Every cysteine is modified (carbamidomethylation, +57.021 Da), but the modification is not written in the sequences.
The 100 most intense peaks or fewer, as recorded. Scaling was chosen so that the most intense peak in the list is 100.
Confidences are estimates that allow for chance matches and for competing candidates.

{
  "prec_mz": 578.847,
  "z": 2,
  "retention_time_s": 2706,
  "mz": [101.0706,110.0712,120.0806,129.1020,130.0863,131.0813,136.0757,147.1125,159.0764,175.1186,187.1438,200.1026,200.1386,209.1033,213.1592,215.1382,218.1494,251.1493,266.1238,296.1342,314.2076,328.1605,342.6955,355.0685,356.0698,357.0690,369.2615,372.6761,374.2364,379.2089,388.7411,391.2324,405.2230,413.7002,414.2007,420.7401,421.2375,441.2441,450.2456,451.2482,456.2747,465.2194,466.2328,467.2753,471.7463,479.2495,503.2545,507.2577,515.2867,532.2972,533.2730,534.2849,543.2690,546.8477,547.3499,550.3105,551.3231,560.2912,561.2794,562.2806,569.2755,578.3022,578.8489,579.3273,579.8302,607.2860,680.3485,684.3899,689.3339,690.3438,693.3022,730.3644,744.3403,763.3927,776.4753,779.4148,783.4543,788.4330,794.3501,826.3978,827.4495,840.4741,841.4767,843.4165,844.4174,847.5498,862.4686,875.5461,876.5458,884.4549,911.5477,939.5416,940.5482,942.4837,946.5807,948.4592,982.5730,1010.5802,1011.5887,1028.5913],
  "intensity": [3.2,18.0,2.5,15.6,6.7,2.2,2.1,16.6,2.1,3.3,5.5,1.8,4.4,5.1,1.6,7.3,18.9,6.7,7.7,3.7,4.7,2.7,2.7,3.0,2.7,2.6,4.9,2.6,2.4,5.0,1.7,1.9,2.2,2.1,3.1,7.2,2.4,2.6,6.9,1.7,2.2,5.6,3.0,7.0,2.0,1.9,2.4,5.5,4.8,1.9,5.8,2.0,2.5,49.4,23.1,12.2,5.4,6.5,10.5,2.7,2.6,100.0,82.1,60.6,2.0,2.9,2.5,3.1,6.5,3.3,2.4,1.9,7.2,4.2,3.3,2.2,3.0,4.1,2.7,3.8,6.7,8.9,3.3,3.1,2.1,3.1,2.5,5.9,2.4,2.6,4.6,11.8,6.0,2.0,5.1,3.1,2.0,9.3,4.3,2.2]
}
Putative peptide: VLRPAM[Oxidation]VGVAK
How sure: firm
PTMs: oxidation on M6; Calculated monoisotopic mass: 1155.6798 Da; Cleavages seen: 7 of 10; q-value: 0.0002; Stretches of unproven order: V1-L2, P4-M6
Fragment matches:
129.1020,y1-H2O
130.0863,y1-NH3
147.1125,y1
200.1386,y2-H2O
213.1592,b2
218.1494,y2
342.6955,b6++
369.2615,b3
374.2364,y4
420.7401,b8++
421.2375,b8++ M+1
546.8477,parent-CH4SO++
547.3499,parent-CH4SO++ M+1
578.8489,parent++
684.3899,b6
776.4753,b8-CH4SO
783.4543,b7
788.4330,y8
840.4741,b8
841.4767,b8 M+1
875.5461,b9-CH4SO
876.5458,b9-CH4SO M+1
911.5477,a9
939.5416,b9
940.5482,b9 M+1
946.5807,b10-CH4SO
1010.5802,b10
1011.5887,b10 M+1

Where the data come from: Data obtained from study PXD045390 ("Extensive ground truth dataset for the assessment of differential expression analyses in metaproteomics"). The digesting enzyme was trypsin. Instrument used: Orbitrap Exploris 480. Fragmentation used: HCD.